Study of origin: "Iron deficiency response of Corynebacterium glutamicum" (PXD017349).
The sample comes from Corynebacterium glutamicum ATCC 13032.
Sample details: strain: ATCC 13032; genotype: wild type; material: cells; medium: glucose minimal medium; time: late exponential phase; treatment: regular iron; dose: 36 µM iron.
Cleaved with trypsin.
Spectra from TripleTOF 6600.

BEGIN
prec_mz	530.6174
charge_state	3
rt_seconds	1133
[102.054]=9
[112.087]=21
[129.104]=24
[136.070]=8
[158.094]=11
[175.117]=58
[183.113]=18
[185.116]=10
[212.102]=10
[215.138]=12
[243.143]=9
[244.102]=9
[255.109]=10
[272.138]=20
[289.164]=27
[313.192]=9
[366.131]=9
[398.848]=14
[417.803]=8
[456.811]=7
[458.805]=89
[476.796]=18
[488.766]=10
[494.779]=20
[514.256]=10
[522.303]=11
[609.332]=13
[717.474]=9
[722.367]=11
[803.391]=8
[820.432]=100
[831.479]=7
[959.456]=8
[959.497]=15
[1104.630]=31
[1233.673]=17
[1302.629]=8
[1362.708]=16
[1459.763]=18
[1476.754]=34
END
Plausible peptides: {"LNEEKRPNSYLAR": "99%"}
PTMs: none; Formula: C68H112N22O22; Theoretical neutral mass: 1588.8322 Da; Precursor error: -1.1 ppm; Intensity explained: 48%; Cleavages seen: 9 of 12; Protein: Phosphoenolpyruvate carboxykinase [GTP] (pckG, Q9AEM1); Location: 62-74; Taxon: Corynebacterium glutamicum; Neutral mass: 1588.830 Da; Order not shown by the fragments: P7-N8, Y10-A12
Matched peaks: 820.432 (y7); 175.117 (y1); 1476.754 (y12); 1104.630 (y9); 112.087 (immonium R-NH3); 1233.673 (y10); 1362.708 (y11); 959.497 (y8-NH3); 609.332 (y5); 158.094 (y1-NH3); 522.303 (y4); 212.102 (internal PN); 488.766 (y8++); 102.054 (immonium E); 803.391 (y7-NH3)